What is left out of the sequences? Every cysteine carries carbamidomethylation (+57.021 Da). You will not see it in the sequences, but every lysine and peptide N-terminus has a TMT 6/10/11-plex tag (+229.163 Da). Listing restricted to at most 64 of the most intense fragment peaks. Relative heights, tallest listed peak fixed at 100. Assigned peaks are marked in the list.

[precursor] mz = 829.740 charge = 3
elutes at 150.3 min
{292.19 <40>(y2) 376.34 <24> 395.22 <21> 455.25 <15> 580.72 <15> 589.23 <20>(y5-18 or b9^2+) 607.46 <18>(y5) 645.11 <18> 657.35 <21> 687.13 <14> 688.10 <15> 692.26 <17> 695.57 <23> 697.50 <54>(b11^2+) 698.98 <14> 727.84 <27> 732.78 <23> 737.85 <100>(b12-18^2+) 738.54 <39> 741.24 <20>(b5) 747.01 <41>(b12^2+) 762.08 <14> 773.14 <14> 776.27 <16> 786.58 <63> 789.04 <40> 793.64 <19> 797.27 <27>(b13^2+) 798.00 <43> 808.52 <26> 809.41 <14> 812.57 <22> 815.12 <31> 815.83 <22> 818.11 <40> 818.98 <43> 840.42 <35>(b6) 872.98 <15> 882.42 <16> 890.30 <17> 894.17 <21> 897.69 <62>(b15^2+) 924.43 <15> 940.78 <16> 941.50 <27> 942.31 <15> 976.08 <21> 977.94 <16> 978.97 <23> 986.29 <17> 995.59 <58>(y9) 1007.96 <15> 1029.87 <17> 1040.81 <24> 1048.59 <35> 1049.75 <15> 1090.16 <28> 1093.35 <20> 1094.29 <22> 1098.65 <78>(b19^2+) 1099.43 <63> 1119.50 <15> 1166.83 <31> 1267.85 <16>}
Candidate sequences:
  ISDPVVSYSESVTAESSEVCL, probable
Modifications: only the fixed ones
Molecular formula: C103[13C]4H172N23[15N]O41S
Calculated mass: 2486.1937 Da

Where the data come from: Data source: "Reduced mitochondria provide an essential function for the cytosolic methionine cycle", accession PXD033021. Sample from Paratrimastix pyriformis. Sample details: material: cells; tmt channels: differential centrifugation subcellular fractions (LOPIT). The protease used was trypsin. Mass spectrometer: Orbitrap Fusion. Fragmentation method: CID. Fragment masses are of low resolution, good to about 0.5 m/z.